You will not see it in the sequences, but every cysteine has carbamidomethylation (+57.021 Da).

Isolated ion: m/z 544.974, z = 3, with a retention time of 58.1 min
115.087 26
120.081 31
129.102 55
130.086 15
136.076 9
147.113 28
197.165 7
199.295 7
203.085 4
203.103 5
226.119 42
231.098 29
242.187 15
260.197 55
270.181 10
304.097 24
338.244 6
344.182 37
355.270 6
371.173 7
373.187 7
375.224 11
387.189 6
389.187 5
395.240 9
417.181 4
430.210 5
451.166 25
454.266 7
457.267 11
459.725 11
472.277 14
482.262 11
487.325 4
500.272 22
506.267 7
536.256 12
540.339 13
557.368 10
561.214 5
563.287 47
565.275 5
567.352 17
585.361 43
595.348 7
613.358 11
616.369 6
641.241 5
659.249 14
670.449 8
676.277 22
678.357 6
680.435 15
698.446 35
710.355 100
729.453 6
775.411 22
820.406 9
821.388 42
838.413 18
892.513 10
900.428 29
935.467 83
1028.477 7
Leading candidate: IKTELLPQFGMDLK
Posterior probability: 99%
Chemical formula: C75H125N17O21S; Theoretical neutral mass: 1631.8957 Da; Share of listed intensity explained: 75%; Bond coverage: 11 of 13; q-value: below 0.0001; Measured neutral mass: 1631.900 Da; Order taken from the database: I1-K2, T3-E4
Marked peaks: immonium F at 120.081, y1-H2O at 129.102, y1-NH3 at 130.086, y1 at 147.113, internal TE-CO at 203.103, internal PQ at 226.119, internal TE at 231.098, b2 at 242.187, y2 at 260.197, internal GMD at 304.097, internal TEL at 344.182, internal PQF at 373.187, y3 at 375.224, internal GMDL at 417.181, internal PQFG at 430.210, internal FGMD at 451.166, b4-H2O at 454.266, internal TELL at 457.267, y8-NH3(2+) at 459.725, b4 at 472.277, y4 at 506.267, a5 at 557.368, y5 at 563.287, b5-H2O at 567.352, b5 at 585.361, a6 at 670.449, internal PQFGMD at 676.277, b12-H2O(2+) at 678.357, b6-H2O at 680.435, b6 at 698.446, y6 at 710.355, y7-H2O at 820.406, y7-NH3 at 821.388, y7 at 838.413, y8 at 935.467

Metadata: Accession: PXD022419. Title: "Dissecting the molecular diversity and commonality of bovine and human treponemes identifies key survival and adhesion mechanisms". The sample: organism: Treponema phagedenis; material: cell pellet. Peptides were generated by digestion with trypsin. Note that the instrument was Q Exactive.